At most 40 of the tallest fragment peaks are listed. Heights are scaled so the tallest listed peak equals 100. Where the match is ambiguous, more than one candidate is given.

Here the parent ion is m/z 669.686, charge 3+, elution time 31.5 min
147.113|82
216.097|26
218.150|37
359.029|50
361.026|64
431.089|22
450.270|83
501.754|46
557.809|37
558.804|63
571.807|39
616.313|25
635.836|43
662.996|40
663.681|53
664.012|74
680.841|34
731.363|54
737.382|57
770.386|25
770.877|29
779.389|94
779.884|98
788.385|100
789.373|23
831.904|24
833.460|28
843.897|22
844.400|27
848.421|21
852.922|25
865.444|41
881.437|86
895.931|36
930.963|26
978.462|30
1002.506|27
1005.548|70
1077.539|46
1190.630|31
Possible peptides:
- LPLRESHTAHQATDFGVK: 90%
Modified residues: none; Molecular formula: C88H139N27O27; Calculated monoisotopic mass: 2006.0334 Da; Share of listed intensity explained: 57%; Protein match: Plasminogen activator inhibitor 1 (Serpine1, P22777); Protein positions: 24-41; Taxon: Mus musculus; Observed mass: 2006.036 Da
Ions assigned:
147.113|82 = y1
216.097|26 = unassigned
218.150|37 = unassigned
359.029|50 = unassigned
361.026|64 = unassigned
431.089|22 = unassigned
450.270|83 = y4
501.754|46 = y9²⁺
557.809|37 = unassigned
558.804|63 = unassigned
571.807|39 = b10²⁺
616.313|25 = unassigned
635.836|43 = b11²⁺
662.996|40 = unassigned
663.681|53 = parent-H2O³⁺
664.012|74 = parent-NH3³⁺
680.841|34 = unassigned
731.363|54 = unassigned
737.382|57 = y7
770.386|25 = b14-H2O²⁺
770.877|29 = b14-NH3²⁺
779.389|94 = b14²⁺
779.884|98 = b14²⁺ 13C
788.385|100 = unassigned
789.373|23 = unassigned
831.904|24 = unassigned
833.460|28 = b7
843.897|22 = unassigned
844.400|27 = unassigned
848.421|21 = y8-NH3
852.922|25 = b15²⁺
865.444|41 = y8
881.437|86 = b16²⁺
895.931|36 = unassigned
930.963|26 = b17²⁺
978.462|30 = unassigned
1002.506|27 = y9
1005.548|70 = b9
1077.539|46 = unassigned
1190.630|31 = unassigned

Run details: The origin of the sample is Mus musculus. Experimental condition: strain: NRAS-mutated mouse melanoma cells; material: cultured melanoma cells; medium: HAM F-12 with 10% fetal bovine serum; extract: anti-ARAF immunoprecipitation, on-bead tryptic digest. Digestion protease: trypsin. Instrument = Q Exactive HF-X; fragmentation = HCD.